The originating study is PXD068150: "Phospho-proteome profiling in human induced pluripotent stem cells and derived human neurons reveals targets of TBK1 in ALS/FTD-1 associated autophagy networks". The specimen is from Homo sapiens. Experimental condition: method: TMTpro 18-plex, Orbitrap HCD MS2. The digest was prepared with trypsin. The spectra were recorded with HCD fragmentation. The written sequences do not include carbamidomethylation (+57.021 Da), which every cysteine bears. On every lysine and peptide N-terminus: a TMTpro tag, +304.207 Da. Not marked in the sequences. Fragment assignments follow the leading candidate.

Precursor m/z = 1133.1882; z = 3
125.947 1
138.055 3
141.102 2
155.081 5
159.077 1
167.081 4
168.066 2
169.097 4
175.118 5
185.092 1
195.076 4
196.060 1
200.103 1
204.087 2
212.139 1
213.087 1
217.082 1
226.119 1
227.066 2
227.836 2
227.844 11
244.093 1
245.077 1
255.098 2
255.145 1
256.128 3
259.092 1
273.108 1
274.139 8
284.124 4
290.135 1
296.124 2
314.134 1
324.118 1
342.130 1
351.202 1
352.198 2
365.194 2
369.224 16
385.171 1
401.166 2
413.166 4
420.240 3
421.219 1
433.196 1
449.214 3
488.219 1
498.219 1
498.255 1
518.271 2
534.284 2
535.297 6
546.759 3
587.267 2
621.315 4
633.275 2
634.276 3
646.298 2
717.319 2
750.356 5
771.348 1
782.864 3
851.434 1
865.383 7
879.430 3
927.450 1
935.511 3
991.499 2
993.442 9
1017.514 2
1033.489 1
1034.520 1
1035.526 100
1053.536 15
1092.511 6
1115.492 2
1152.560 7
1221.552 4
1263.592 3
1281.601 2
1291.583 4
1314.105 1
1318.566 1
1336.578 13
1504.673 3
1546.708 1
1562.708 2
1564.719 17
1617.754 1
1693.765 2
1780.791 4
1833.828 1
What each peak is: y_3 274.139, y_6 587.267, y_8 771.348, y_9 927.450, y_11 1152.560, y_12 1281.601, y_15 1564.719, y_15^2+ 782.864, y_16 1693.765, y_17 1780.791, b_1 420.240, b_3 534.284, b_4 621.315, b_5 750.356, b_6 865.383, b_7 993.442, b_8 1092.511, b_9 1221.552, b_10 1336.578, b_12 1504.673, b_13 1617.754, b_15 1833.828, b_22^2+ 1314.105, b_27^2+ 1562.708, y_2-H2O 159.077, y_3-H2O 256.128, y_4-H2O 385.171, y_12-H2O 1263.592, y_15-H2O 1546.708, b_10-H2O 1318.566, int. DPA 284.124, int. SEP-H2O 296.124, int. SEP 314.134, int. EDP-H2O 324.118, int. EDP 342.130, int. SPSE 401.166, int. EDPA 413.166, int. PSPSE 498.219, int. PALSE 498.255
Hits:
  DGGSEDQVEDPALSEPGEEPQRPSPSEPGT: 0.99
Modified residues: only the fixed ones
Molecular formula: C134[13C]7H218N36[15N]2O59
Mass error: +0.8 ppm
Backbone bonds with an ion: 19 of 29
Protein match: Protein phosphatase 1 regulatory subunit 1B (PPP1R1B, Q9UD71)
Position in protein: 175-204
Residues whose order the peaks leave open: P11-A12, P16-E18, P20-Q21, P23-S24, P25-E27, P28-T30